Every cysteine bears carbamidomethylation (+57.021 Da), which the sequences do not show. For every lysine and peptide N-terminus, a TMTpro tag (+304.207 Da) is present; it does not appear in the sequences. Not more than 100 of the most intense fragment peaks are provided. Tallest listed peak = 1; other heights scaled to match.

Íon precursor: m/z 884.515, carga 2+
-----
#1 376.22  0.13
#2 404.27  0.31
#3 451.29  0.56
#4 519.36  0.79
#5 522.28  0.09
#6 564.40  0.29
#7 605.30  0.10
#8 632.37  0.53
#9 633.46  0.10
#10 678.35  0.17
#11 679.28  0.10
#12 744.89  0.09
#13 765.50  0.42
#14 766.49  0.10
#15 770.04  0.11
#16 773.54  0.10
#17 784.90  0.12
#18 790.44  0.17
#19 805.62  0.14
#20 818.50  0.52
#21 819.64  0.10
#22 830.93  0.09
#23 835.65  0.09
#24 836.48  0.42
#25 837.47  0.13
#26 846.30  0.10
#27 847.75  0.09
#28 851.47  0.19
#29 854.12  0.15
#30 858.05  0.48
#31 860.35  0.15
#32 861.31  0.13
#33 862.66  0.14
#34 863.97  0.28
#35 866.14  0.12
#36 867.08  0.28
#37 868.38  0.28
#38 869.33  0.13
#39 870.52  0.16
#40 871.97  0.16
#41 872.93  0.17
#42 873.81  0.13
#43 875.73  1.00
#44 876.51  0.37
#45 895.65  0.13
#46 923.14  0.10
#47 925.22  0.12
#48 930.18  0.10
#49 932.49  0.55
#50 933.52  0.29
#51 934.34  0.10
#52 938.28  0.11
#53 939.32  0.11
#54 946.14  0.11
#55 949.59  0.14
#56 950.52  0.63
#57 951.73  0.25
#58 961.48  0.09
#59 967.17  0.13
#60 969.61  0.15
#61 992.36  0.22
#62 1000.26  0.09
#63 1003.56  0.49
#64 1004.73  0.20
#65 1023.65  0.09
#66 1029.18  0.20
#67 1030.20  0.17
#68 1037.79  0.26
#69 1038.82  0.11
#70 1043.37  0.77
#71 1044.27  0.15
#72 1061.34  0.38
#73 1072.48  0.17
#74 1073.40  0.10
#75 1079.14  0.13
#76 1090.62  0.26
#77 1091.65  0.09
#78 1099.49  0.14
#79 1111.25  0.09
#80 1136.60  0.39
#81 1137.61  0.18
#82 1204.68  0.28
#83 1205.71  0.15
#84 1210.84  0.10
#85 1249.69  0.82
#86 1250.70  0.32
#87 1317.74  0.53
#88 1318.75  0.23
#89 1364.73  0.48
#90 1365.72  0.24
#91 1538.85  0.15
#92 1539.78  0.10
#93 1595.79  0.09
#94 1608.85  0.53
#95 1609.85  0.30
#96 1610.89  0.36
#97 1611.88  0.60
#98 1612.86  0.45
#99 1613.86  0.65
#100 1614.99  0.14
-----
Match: VDLWNASNLK [0.99]
Modified residues: only the fixed ones
Share of listed intensity explained: 48%
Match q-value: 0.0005
Peak assignments: a(1)+ at 376.22, b(1)+ at 404.27, y(1)+ at 451.29, b(2)+ at 519.36, y(2)+ at 564.40, b(3)+ at 632.37, b(3)+ isotope at 633.46, y(3)+ at 678.35, y(4)+ at 765.50, y(4)+ isotope at 766.49, a(4)+ at 790.44, b(4)+ at 818.50, b(4)+ isotope at 819.64, y(5)+ at 836.48, y(5)+ isotope at 837.47, parent-H2O++ at 875.73, b(5)+ at 932.49, y(6)+ at 950.52, b(6)+ at 1003.56, b(6)+ isotope at 1004.73, b(7)-H2O+ at 1072.48, b(7)-H2O+ isotope at 1073.40, b(7)+ at 1090.62, b(7)+ isotope at 1091.65, y(7)+ at 1136.60, y(7)+ isotope at 1137.61, b(8)+ at 1204.68, b(8)+ isotope at 1205.71, y(8)+ at 1249.69, y(8)+ isotope at 1250.70, b(9)+ at 1317.74, b(9)+ isotope at 1318.75, y(9)+ at 1364.73, y(9)+ isotope at 1365.72

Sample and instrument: Sample: Homo sapiens. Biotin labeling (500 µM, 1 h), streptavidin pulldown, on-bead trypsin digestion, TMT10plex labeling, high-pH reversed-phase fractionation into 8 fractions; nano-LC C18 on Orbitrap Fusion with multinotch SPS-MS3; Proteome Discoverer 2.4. Proteins were subjected to digestion with trypsin. Spectra from Orbitrap Fusion, fragmentation method CID. Fragment tolerance: 0.5 m/z.